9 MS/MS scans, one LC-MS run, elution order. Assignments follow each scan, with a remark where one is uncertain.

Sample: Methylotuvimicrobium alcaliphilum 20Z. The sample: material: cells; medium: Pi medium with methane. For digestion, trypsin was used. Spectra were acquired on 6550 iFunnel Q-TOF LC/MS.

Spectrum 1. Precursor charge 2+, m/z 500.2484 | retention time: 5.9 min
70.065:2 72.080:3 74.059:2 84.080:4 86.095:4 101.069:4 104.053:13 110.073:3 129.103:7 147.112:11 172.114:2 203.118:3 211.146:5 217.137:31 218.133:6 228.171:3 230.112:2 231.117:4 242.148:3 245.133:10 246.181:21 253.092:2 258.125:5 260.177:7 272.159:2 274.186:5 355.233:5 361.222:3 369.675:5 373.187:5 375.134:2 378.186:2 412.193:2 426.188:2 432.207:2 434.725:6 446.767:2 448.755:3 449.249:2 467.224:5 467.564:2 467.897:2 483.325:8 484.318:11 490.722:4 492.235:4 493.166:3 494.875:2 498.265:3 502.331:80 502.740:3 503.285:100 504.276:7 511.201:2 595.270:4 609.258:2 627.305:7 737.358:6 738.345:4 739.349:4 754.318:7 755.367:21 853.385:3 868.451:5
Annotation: 217.137 a2 | 755.367 y6 | 246.181 y2 | 104.053 M immonium | 147.112 y1 | 245.133 b2 | 129.103 y1-H2O | 754.318 b6 | 627.305 y5 | 737.358 y6-H2O | 434.725 y7 2+ | 868.451 y7 | 369.675 y6-NH3 2+ | 373.187 b3 | 738.345 y6-NH3 | 84.080 K-NH3 immonium | 86.095 L/I immonium | 110.073 H immonium | 853.385 b7 | 498.265 y4 | 72.080 V immonium | 228.171 y2-H2O | 378.186 y6 2+
Putative peptide: MIQEHDVK (prob. 99%)

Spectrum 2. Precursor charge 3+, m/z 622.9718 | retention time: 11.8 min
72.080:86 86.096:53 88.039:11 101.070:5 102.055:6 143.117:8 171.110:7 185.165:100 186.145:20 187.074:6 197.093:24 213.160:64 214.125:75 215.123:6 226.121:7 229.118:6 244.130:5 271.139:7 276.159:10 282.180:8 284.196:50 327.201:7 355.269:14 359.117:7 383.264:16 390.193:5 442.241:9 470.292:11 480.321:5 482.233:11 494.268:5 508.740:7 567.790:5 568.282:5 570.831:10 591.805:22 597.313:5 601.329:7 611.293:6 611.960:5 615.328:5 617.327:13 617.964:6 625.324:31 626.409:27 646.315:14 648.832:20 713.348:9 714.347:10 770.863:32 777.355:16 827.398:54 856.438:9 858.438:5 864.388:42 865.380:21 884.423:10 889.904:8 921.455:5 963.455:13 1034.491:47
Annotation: 72.080 V immonium | 827.398 y14 2+ | 86.096 L/I immonium | 770.863 y13 2+ | 197.093 b2-NH3 | 591.805 y10 2+ | 648.832 y11 2+ | 88.039 D immonium | 884.423 y15 2+ | 856.438 y7 | 713.348 y12 2+ | 359.117 int. DEN | 327.201 b3 | 102.055 E immonium | 101.070 Q immonium | 494.268 y4
Putative peptide: VNIDENPQTPQHYGVR (prob. 99%)

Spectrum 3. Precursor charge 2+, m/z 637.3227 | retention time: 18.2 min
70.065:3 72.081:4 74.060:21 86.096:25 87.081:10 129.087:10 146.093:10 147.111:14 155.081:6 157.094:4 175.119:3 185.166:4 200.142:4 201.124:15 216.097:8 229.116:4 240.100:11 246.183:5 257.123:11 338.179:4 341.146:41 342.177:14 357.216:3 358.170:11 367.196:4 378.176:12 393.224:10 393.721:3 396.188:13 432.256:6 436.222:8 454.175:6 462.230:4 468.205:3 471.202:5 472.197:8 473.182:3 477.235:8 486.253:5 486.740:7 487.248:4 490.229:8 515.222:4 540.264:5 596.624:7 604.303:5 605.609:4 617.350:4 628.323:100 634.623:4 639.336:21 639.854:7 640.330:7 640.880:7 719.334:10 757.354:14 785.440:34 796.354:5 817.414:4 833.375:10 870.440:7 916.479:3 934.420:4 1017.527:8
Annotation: 628.323 precursor-H2O 2+ | 341.146 b3-NH3 | 785.440 y7 | 86.096 L/I immonium | 639.336 int. PALEEV | 74.060 T immonium | 201.124 int. EV-CO | 147.111 y1 | 240.100 b2-NH3 | 257.123 b2 | 358.170 b3 | 393.224 y7 2+ | 1017.527 y9 | 540.264 int. PALEE | 486.253 y4-H2O | 246.183 y2 | 471.202 b4-H2O | 487.248 y4-NH3 | 229.116 int. EV | 72.081 V immonium | 617.350 y5 | 357.216 y3-H2O | 70.065 P immonium | 916.479 y8
Putative peptide: QQTMPALEEVK (prob. 99%)

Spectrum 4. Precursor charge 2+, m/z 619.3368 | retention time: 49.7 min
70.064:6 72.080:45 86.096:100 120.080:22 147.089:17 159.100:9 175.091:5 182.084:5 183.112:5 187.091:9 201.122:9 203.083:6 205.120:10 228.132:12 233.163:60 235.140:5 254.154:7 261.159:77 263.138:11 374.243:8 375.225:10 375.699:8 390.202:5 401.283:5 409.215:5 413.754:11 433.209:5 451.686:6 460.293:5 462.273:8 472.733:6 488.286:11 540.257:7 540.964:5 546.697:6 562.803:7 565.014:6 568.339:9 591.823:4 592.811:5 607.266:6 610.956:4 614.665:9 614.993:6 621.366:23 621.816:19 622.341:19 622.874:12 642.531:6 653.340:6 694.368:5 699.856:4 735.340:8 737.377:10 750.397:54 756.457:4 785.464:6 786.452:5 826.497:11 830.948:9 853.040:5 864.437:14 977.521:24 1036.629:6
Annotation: 86.096 L/I immonium | 261.159 b2 | 233.163 a2 | 750.397 y6 | 977.521 y8 | 120.080 F immonium | 864.437 y7 | 228.132 int. LN | 488.286 b4 | 374.243 b3 | 375.699 y6 2+ | 562.803 y9 2+ | 540.257 y4 | 203.083 int. MA | 70.064 P immonium | 653.340 y5 | 460.293 a4 | 175.091 int. MA-CO | 409.215 y3
Putative peptide: IFLNPIMAYR (prob. 99%)

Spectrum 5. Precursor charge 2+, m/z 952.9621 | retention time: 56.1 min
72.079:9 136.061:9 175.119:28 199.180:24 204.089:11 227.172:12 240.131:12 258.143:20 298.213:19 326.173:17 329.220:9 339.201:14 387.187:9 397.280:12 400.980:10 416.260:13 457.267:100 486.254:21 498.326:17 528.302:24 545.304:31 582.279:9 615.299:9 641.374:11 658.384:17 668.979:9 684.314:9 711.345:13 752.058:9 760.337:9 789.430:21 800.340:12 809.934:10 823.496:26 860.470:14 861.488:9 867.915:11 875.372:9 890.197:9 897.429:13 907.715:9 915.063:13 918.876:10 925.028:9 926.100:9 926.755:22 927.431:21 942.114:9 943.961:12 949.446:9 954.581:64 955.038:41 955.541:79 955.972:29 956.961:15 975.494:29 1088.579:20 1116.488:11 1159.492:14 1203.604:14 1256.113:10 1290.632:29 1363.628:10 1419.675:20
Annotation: 545.304 y4 | 1290.632 y11 | 975.494 y8 | 175.119 y1 | 789.430 y6 | 486.254 b5 | 258.143 b3 | 1088.579 y9 | 1419.675 y12 | 658.384 y5 | 860.470 y7 | 1203.604 y10 | 339.201 b4-H2O | 416.260 y3 | 240.131 b3-H2O | 943.961 precursor-H2O 2+ | 867.915 y15 2+ | 615.299 b6 | 72.079 V immonium | 684.314 b7-H2O | 387.187 int. ASVE
Putative peptide: VASVEESDLDAMIEQIR (prob. 99%)

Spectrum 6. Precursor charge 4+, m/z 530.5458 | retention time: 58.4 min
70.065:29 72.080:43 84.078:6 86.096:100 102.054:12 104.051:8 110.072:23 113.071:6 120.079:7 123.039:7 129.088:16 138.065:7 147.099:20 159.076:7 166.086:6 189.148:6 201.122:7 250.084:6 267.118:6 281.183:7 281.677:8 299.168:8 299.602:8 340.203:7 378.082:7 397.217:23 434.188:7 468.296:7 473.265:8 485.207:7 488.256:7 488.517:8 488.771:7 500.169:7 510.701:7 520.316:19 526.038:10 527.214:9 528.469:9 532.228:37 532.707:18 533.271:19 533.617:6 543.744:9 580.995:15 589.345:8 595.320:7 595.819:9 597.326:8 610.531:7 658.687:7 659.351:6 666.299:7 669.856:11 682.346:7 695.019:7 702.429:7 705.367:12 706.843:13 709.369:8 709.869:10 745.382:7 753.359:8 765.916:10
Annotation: 86.096 L/I immonium | 72.080 V immonium | 70.065 P immonium | 110.072 H immonium | 397.217 y11 3+ | 580.995 y16 3+ | 705.367 b14 2+ | 102.054 E immonium | 669.856 b13 2+ | 709.869 y13 2+ 13C | 765.916 y14 2+ | 526.038 precursor-H2O 4+ | 595.819 y11 2+ 13C | 299.168 y5 2+ | 589.345 b6 | 709.369 y13 2+ | 597.326 y5 | 468.296 y4 | 595.320 y11 2+ | 702.429 b7
Putative peptide: LGHAPILVEHAEAALEHALK (prob. 90%)

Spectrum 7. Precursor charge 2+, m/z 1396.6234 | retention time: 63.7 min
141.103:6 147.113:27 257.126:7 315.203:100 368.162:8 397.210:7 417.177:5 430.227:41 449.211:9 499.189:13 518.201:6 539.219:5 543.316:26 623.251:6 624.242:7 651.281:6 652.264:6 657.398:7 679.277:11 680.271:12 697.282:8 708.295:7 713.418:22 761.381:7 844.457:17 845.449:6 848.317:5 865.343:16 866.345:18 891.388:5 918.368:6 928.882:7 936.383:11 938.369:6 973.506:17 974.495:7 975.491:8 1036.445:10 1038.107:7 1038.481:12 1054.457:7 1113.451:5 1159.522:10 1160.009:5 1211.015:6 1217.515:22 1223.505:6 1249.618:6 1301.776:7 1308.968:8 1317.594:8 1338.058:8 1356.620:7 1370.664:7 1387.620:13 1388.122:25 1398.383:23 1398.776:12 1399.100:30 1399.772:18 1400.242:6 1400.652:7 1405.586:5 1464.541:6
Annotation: 315.203 y3 | 430.227 y4 | 147.113 y1 | 543.316 y5 | 1388.122 precursor-NH3 2+ | 713.418 y7 | 866.345 b9-NH3 13C | 973.506 y9 | 844.457 y8 | 865.343 b9-NH3 | 1387.620 precursor-H2O 2+ | 680.271 b7-NH3 | 679.277 b7-H2O | 936.383 b10-NH3 | 1036.445 b11-H2O | 697.282 b7 | 1317.594 y25 2+ | 368.162 int. FGY | 397.210 int. LDPA | 257.126 int. NAA | 1054.457 b11 | 1223.505 b13-NH3 | 417.177 int. GDMI
Putative peptide: GTGNFGYNAATGEYGDMIEMGILDPAK (prob. 90%)

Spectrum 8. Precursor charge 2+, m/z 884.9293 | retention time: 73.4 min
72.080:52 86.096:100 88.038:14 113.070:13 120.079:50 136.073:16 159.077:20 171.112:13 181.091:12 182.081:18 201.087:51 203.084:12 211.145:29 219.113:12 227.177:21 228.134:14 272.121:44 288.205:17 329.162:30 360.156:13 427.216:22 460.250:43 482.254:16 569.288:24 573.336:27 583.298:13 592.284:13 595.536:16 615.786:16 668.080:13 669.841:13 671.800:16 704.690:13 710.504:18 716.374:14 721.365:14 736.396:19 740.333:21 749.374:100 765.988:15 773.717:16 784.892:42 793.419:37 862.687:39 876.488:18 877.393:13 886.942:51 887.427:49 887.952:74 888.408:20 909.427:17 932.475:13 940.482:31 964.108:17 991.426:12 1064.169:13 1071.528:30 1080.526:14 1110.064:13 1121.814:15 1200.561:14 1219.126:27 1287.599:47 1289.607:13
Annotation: 86.096 L/I immonium | 749.374 y13 2+ | 201.087 b2 | 120.079 F immonium | 1287.599 y11 | 272.121 b3 | 460.250 y4 | 784.892 y14 2+ | 793.419 y7 | 940.482 y8 | 1071.528 y9 | 211.145 int. PL | 573.336 y5 | 569.288 b6 | 427.216 int. PLSE | 736.396 y6 | 288.205 y2 | 482.254 b5 | 136.073 Y immonium | 88.038 D immonium | 1200.561 y10 | 171.112 int. IG | 592.284 y10-NH3 2+
Putative peptide: AEAPLSEMFGYIGDLR (prob. 99%)

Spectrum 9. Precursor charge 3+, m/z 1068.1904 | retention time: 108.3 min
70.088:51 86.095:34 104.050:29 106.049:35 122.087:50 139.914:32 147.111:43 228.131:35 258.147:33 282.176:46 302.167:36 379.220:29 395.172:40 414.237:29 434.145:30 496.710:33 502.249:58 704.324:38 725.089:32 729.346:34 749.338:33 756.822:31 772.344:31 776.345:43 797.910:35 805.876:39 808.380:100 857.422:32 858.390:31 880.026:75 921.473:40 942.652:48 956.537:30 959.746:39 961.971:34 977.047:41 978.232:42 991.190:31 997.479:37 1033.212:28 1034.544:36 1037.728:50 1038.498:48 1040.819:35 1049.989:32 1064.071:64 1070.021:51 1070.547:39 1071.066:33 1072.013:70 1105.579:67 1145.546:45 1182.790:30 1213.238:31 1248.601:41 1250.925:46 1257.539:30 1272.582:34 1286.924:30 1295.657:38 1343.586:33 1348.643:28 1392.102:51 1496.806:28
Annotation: 808.380 y7 | 1105.579 y10 | 122.087 y2-NH3 2+ | 147.111 y1 | 805.876 b16 2+ | 1034.544 y9 | 86.095 L/I immonium | 749.338 b15 2+ | 104.050 M immonium | 1348.643 y12-NH3
Putative peptide: IGHVGDMNDVSMLGAIAGVEMALLDNGFDIK (prob. 60%)